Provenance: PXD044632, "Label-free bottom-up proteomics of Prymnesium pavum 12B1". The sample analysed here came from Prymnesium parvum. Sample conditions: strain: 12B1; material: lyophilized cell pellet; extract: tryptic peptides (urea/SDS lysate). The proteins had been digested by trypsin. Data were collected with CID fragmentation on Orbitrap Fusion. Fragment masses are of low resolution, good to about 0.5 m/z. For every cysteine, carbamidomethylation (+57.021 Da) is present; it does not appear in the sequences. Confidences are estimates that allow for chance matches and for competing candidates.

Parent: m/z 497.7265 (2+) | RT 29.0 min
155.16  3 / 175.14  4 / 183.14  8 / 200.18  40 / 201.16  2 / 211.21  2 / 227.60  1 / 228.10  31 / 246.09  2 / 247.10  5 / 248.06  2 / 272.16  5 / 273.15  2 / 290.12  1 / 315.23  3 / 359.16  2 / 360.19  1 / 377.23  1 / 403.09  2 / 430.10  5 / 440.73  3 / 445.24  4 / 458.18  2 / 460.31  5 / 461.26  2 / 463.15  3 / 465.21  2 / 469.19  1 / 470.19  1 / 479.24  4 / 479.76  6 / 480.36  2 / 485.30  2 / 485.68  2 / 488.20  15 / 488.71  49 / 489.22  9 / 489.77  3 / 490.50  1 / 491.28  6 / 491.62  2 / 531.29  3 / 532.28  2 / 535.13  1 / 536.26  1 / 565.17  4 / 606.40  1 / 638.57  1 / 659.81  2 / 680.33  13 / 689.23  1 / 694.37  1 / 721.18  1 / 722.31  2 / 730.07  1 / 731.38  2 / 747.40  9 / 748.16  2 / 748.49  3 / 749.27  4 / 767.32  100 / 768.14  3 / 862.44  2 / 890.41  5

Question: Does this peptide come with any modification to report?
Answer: The answer is no.

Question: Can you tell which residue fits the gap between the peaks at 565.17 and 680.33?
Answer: The spacing of 115.16 matches aspartate (D), whose residue mass is 115.03.

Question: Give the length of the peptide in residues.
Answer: Residue count: 9.

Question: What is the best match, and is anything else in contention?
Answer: NLSDGMETK
Estimated confidence: 99%
Next best: none close

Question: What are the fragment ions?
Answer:
- y5, 565.17
- y6, 680.33
- y7, 767.32
- y8++, 440.73
- b2, 228.10
- b3, 315.23
- b4, 430.10
- b7, 747.40
- y4-NH3, 491.28
- y7-H2O, 749.27
- a2, 200.18
- precursor-H2O++, 488.71
- y7 M+1, 768.14

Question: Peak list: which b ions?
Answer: b2, b3, b4 and b7.

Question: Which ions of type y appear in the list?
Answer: y5, y6, y7 and y8.

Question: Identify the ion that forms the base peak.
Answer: Ion y7 is the peak at m/z 767.32: the last 7 residues (SDGMETK), charge 1+.